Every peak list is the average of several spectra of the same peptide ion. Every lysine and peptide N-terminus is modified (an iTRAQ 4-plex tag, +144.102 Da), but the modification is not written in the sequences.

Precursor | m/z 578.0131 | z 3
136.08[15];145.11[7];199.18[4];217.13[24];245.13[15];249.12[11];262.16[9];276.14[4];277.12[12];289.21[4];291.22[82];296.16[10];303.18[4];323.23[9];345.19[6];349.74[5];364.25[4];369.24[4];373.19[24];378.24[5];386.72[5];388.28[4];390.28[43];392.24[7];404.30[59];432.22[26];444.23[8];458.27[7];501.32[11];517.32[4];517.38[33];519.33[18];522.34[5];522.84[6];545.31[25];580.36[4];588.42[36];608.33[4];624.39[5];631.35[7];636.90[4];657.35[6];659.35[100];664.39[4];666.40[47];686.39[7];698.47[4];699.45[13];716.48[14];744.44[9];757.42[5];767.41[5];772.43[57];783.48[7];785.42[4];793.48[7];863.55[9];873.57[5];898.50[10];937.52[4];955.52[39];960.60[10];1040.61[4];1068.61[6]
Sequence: GTELNLPFQALLK [secure]
Theoretical neutral mass: 1731.0174 Da; Matched intensity: 60%; Bond coverage: 11 of 12; Order not fixed by the main ion series: G1-T2
Fragment annotation: 145.11 -> cleaved tag; 217.13 -> int PF-CO; 245.13 -> int PF; 276.14 -> int FQ; 291.22 -> y1; 303.18 -> b2; 373.19 -> int PFQ; 404.30 -> y2; 432.22 -> b3; 444.23 -> int PFQA; 517.32 -> a4; 517.38 -> y3; 545.31 -> b4; 588.42 -> y4; 631.35 -> a5; 659.35 -> b5; 699.45 -> y5-NH3; 716.48 -> y5; 744.44 -> a6; 772.43 -> b6; 863.55 -> y6; 960.60 -> y7

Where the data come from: In terms of species, the sample is from Plasmodium falciparum. The fragments were produced by HCD.